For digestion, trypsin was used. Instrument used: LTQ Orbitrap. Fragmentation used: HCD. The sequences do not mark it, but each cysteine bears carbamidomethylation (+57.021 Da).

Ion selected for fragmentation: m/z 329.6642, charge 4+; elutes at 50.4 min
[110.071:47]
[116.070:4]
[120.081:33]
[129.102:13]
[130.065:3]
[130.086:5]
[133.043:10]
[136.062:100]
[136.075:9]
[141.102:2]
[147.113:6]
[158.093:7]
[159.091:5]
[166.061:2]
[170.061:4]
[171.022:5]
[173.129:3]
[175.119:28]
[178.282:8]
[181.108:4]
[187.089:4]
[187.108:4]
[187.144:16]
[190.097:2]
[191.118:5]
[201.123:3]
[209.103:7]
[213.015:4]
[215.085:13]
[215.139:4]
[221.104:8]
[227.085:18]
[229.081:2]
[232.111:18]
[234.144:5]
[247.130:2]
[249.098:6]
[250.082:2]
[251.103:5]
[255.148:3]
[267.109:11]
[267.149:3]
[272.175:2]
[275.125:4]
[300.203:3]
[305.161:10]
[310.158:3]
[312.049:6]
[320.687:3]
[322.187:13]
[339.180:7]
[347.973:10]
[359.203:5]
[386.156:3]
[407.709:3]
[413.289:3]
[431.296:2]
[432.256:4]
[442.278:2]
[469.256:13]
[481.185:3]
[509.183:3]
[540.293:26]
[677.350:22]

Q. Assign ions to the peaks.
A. imm H = 110.071, imm F = 120.081, imm C(cam) = 133.043, y_1-NH3 = 158.093, y_1 = 175.119, y_2-NH3 = 305.161, y_2 = 322.187, y_5^2 = 339.180, y_6^2 = 407.709, y_3 = 469.256, y_4 = 540.293, y_5 = 677.350

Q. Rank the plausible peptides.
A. ICVEHHAFFR
Certainty: 99%
Alternative assignments: nothing close

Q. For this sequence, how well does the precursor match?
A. Since the calculated m/z is 329.6646, the error works out to -1.1 ppm.

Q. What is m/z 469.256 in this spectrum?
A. Ion: y_3. m/z: 469.256. Corresponds to the last 3 residues (FFR), charge 1+.